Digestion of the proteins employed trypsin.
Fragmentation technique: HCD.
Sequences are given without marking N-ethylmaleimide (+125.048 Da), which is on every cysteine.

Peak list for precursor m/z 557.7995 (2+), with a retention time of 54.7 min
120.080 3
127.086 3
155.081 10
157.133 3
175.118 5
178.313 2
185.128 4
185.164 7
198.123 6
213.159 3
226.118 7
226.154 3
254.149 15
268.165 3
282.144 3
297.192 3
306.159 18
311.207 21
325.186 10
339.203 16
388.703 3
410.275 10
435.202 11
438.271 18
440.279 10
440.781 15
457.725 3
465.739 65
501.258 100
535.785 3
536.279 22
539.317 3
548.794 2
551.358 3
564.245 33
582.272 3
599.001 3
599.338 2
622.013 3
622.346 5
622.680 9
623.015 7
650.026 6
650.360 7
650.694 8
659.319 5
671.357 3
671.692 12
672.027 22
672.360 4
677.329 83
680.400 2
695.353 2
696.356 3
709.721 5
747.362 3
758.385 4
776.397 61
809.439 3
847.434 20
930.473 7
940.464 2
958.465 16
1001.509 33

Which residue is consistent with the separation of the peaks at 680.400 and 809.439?
A difference of 129.039 is observed; it matches glutamate (E), residue mass 129.043.

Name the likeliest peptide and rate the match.
IAT[Dehydrated]AVLEEMR, 0.90

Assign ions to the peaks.
175.118 y1, 306.159 y2, 435.202 y3, 564.245 y4, 677.329 y5, 776.397 y6, 388.703 y6^2, 847.434 y7, 930.473 y8, 465.739 y8^2, 1001.509 y9, 501.258 y9^2, 185.128 b2, 268.165 b3, 339.203 b4, 438.271 b5, 551.358 b6, 680.400 b7, 809.439 b8, 659.319 y5-H2O, 758.385 y6-H2O, 157.133 a2, 311.207 a4, 410.275 a5, 548.794 parent-H2O^2, 127.086 internal AT[Dehydrated]-CO, 155.081 internal AT[Dehydrated], 185.164 internal VL-CO, 213.159 internal VL, 226.118 internal AT[Dehydrated]A, 254.149 internal T[Dehydrated]AV, 325.186 internal AT[Dehydrated]AV

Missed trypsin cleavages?
Count: 0.